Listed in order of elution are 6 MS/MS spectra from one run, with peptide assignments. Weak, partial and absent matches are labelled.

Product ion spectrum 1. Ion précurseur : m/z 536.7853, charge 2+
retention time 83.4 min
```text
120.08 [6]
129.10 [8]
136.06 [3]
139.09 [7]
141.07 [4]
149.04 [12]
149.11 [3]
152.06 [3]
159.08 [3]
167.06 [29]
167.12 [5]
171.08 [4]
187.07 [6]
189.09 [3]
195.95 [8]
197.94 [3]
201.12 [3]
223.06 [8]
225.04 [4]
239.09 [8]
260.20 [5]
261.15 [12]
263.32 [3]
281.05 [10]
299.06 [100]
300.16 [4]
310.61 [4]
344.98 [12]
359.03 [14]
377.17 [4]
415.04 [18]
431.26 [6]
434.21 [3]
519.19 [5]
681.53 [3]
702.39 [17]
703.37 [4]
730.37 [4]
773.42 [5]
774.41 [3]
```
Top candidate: not identified
Measured neutral mass: 1071.556 Da

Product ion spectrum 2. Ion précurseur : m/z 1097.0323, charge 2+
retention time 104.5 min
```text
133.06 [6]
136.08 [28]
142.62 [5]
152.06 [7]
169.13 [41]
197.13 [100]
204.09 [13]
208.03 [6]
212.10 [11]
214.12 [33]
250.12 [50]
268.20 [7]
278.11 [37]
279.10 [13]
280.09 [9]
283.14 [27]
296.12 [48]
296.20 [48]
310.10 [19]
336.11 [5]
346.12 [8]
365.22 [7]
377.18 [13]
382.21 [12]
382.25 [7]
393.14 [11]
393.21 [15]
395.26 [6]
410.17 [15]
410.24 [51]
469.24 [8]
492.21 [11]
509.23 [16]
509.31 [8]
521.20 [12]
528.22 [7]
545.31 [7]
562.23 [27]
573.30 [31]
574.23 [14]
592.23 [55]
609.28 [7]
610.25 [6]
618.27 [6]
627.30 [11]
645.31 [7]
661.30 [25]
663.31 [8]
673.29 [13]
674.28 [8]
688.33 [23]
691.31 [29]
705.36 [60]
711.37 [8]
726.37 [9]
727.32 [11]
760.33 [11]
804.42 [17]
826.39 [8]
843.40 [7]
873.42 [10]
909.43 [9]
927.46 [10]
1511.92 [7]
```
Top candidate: none found
Measured neutral mass: 2192.050 Da

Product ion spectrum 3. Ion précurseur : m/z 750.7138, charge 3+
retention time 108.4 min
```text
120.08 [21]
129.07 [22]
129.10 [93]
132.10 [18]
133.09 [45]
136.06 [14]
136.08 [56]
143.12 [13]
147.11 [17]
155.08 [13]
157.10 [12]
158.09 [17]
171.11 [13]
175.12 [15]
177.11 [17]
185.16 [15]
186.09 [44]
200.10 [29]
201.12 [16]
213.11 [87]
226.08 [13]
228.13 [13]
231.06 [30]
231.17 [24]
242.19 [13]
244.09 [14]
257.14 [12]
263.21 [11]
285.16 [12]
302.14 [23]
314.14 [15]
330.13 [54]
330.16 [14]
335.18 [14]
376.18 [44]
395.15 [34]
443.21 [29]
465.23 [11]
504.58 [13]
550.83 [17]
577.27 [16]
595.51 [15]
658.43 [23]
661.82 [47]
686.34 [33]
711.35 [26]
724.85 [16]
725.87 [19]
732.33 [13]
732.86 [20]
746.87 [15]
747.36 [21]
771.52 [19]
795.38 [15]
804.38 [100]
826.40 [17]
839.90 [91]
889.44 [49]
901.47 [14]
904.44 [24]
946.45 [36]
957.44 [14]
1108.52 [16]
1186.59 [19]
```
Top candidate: unidentified
Measured neutral mass: 2249.120 Da

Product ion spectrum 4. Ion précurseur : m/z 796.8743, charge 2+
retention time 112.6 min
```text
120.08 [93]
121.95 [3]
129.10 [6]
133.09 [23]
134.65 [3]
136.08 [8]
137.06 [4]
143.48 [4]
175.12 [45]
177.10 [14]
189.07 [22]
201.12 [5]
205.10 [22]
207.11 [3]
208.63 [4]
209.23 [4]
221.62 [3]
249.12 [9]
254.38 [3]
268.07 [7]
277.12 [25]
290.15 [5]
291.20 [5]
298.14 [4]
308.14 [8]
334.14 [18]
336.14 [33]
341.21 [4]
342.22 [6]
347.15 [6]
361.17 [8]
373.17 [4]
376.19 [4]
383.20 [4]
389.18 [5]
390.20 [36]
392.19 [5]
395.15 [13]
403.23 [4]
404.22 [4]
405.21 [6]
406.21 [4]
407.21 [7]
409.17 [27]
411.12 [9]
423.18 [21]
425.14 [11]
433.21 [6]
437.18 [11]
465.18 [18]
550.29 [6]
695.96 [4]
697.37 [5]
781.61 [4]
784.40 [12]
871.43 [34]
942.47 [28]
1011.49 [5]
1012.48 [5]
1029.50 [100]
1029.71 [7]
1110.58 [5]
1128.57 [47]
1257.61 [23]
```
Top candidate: none found
Measured neutral mass: 1591.734 Da

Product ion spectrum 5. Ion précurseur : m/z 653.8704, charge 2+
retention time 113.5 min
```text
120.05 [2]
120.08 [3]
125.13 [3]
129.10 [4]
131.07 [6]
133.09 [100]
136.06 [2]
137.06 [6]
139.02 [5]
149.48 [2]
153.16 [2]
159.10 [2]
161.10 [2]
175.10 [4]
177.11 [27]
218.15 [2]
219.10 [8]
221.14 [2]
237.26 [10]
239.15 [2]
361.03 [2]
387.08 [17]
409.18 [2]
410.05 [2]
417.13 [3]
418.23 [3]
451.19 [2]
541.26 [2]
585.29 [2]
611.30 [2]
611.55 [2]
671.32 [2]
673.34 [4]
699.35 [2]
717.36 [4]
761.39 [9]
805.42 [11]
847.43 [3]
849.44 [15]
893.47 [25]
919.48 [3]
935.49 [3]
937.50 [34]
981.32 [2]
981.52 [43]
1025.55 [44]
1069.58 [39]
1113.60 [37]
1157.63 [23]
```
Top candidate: unknown
Measured neutral mass: 1305.726 Da

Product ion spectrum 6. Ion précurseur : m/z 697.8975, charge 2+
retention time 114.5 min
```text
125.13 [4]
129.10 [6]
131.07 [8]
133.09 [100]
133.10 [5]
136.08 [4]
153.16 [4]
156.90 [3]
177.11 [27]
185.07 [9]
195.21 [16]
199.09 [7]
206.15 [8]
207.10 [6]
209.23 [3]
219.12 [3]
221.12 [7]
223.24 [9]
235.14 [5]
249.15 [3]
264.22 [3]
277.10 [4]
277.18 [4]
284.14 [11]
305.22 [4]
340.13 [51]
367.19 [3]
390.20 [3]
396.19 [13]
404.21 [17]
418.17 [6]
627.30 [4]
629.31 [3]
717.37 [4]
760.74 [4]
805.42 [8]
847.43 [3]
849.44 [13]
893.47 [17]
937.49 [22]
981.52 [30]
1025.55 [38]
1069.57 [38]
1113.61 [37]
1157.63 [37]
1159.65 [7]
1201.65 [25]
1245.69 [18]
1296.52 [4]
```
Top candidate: no peptide assigned
Measured neutral mass: 1393.780 Da

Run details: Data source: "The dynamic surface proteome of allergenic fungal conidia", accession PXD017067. Sample details: strain: CEA10; material: resting conidia. The protein sample was treated with trypsin for digestion. The spectra were recorded on Q Exactive.